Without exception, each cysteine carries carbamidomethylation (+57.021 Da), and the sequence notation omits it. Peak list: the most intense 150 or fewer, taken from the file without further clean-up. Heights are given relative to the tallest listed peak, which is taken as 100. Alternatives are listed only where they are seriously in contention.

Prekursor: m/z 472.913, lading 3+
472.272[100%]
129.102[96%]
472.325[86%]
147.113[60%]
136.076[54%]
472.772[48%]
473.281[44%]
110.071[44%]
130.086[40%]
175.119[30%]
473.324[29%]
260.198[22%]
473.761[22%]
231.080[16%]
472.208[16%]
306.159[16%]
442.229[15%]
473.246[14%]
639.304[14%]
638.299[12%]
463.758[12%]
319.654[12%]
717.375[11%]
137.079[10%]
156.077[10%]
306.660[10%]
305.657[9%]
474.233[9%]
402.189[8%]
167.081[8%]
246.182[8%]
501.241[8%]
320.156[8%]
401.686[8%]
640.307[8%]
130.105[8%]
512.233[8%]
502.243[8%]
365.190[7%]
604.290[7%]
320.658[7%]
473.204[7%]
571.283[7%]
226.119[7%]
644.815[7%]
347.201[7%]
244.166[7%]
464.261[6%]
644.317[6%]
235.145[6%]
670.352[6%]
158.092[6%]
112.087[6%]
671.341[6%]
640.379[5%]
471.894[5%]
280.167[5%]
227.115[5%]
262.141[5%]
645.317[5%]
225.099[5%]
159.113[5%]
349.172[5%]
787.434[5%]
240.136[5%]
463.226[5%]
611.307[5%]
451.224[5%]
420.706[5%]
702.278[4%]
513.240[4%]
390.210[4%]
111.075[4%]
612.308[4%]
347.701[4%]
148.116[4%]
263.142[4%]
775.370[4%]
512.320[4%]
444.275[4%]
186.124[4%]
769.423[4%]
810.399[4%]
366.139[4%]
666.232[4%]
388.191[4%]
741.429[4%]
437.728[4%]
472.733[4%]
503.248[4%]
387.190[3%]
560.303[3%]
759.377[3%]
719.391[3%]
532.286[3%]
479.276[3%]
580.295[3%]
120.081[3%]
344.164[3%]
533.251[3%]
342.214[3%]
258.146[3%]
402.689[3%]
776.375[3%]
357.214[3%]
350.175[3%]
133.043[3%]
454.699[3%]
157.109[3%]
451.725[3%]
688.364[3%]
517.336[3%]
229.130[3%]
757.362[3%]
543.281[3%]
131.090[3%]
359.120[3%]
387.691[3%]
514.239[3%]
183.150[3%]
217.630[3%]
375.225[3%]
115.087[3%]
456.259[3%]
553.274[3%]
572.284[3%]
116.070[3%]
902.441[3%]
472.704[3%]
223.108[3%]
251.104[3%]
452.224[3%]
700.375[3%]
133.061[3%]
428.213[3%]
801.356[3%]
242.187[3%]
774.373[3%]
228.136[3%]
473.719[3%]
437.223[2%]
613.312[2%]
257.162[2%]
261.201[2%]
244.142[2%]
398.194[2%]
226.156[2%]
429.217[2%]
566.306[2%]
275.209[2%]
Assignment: KNVHSYQQGDLK [secure]
Elemental formula: C61H97N19O20 | Theoretical neutral mass: 1415.7157 Da | Observed mass: 1415.717 Da
Fragment assignments:
- immonium H, 110.071
- immonium H isotope, 111.075
- y1-H2O, 129.102
- y1-NH3, 130.086
- y1-H2O isotope, 130.105
- y1-NH3 isotope, 131.090
- immonium Y, 136.076
- immonium Y isotope, 137.079
- y1, 147.113
- y1 isotope, 148.116
- b2-NH3, 226.119
- b4²⁺, 240.136
- y2-H2O, 242.187
- y2, 260.198
- y2 isotope, 261.201
- b3, 342.214
- y3-H2O, 357.214
- b6²⁺, 365.190
- y3, 375.225
- b7-NH3²⁺, 420.706
- b4, 479.276
- y5-NH3, 543.281
- y5, 560.303
- b5, 566.306
- y11²⁺, 644.815
- y11²⁺ isotope, 645.317
- y6-H2O, 670.352
- y6-NH3, 671.341
- y6, 688.364

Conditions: The sample was digested using trypsin. Acquisition: HCD on Orbitrap Exploris 480.